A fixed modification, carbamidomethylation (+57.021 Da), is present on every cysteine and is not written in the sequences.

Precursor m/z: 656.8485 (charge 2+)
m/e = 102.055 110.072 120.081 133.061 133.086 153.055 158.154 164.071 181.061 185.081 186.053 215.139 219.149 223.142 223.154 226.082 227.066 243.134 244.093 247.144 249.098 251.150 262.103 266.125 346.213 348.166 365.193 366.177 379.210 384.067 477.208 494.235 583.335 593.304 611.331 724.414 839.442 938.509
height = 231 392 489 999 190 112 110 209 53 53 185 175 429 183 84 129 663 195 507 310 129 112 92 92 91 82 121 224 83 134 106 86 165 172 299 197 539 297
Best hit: VFVQHIDVLEN 99%
Modified residues: none
Formula: C60H93N15O18
Theoretical neutral mass: 1311.6823 Da
Mass error: +0.1 ppm
Matched intensity: 71%
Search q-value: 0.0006
Ions assigned:
ion	m/z
y1	133.061
y2	262.103
b2	247.144
b3	346.213
b5	611.331
b6	724.414
b7	839.442
b8	938.509
y2-H2O	244.093
a2	219.149
a5	583.335
internal LE-CO	215.139
internal HI-CO	223.154
internal LE	243.134
internal HI	251.150
internal QH	266.125
internal VQH	365.193
internal HID	366.177
internal QHI	379.210
internal QHID	494.235
immonium E	102.055
immonium H	110.072
immonium F	120.081

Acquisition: The sample was sourced from Rattus norvegicus. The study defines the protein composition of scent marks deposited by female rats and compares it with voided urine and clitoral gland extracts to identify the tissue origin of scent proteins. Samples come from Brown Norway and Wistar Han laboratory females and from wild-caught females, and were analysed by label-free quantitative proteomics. Experimental condition: method: nanoLC-MS/MS, data-dependent acquisition, label-free. Digest: trypsin.